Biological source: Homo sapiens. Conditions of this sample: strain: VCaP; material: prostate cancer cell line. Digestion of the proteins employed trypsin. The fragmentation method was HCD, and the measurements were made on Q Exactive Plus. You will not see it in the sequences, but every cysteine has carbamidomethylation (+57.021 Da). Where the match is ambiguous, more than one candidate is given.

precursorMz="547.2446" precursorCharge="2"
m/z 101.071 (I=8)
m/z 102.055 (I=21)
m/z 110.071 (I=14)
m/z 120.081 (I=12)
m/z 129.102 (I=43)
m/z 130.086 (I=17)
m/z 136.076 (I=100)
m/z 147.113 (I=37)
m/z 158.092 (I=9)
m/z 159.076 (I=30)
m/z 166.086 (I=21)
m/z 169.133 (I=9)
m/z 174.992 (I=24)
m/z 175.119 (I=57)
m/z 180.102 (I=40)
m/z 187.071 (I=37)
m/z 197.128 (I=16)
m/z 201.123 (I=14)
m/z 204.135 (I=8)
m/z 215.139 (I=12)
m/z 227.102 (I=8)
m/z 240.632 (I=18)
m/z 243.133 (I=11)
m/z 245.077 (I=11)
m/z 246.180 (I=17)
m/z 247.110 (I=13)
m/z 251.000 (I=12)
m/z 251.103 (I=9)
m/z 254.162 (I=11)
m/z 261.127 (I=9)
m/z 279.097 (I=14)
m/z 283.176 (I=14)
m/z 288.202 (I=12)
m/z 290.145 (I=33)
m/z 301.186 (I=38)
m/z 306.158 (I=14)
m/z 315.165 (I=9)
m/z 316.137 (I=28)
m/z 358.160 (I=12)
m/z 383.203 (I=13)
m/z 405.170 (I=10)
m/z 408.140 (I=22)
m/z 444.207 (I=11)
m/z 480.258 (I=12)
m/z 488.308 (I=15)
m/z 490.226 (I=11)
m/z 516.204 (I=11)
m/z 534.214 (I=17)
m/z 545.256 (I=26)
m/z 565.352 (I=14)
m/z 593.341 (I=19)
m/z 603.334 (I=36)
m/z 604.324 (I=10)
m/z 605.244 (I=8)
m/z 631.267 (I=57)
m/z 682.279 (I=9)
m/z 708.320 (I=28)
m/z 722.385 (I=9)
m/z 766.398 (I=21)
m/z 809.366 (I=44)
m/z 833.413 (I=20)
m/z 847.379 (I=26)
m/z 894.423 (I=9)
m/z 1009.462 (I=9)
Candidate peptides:
* VM(ox)LEDAEDR, 90%
Chemical formula: C43H72N12O19S
Theoretical neutral mass: 1092.4757 Da
Precursor mass error: -1.0 ppm
Share of listed intensity explained: 13%
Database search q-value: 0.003
From protein: Lysine-specific demethylase 5A (KDM5A, P29375)
Position in protein: 765-773
Marked peaks:
y1 175.12
y2 290.15
y4 490.23
y7 847.38
b2 247.11
y1-NH3 158.09
Imm-E 102.06